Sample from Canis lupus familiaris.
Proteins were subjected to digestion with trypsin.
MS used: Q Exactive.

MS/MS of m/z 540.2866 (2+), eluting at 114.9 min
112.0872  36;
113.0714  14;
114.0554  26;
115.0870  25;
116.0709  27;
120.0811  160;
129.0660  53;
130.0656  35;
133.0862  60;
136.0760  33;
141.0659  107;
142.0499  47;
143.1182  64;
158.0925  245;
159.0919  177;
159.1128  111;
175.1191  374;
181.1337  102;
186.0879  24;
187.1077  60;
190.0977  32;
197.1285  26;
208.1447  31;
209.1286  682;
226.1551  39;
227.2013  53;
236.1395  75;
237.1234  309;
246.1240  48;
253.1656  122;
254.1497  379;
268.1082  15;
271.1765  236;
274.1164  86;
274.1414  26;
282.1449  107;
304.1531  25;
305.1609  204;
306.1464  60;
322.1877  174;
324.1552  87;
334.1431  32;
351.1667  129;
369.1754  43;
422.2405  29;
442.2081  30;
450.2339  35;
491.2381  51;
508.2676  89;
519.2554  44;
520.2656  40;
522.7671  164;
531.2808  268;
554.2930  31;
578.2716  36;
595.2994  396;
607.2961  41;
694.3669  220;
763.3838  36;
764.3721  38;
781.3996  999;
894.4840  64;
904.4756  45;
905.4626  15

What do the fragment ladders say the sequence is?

For the precursor at m/z 540.2866 in charge state 2+, the neutral mass is 1078.559 Da.

y ladder, read from the C-terminal end, beginning with water plus a proton (19.018):
y1 175.1191: +156.1013 = R
y2 322.1877: +147.0686 = F
y3 508.2676: +186.0799 = W
y4 595.2994: +87.0318 = S
y5 694.3669: +99.0675 = V
y6 781.3996: +87.0327 = S
y7 894.4840: +113.0844 = L/I
Last y -> MH+ (whole peptide): 185.08 = Q with the terminal +57.02

Peptide matched to the spectrum: (cam)-QISVSWFR, computed mass 1078.556 Da. Caveat: nothing in these steps tells L from I.

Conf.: fairly high
Fragment annotation:
m/z 112.0872: imm. R-NH3
m/z 120.0811: imm. F
m/z 158.0925: a1
m/z 159.0919: imm. W
m/z 159.1128: int SV-CO
m/z 175.1191: y1
m/z 186.0879: b1
m/z 187.1077: int SV
m/z 246.1240: int SW-CO
m/z 271.1765: a2
m/z 274.1164: int SW
m/z 274.1414: int SVS
m/z 282.1449: b2-NH3
m/z 305.1609: y2-NH3
m/z 322.1877: y2
m/z 369.1754: b3-NH3
m/z 491.2381: y3-NH3
m/z 508.2676: y3
m/z 531.2808: parent-H2O²⁺
m/z 554.2930: b5-H2O
m/z 578.2716: y4-NH3
m/z 595.2994: y4
m/z 694.3669: y5
m/z 763.3838: y6-H2O
m/z 764.3721: y6-NH3
m/z 781.3996: y6
m/z 894.4840: y7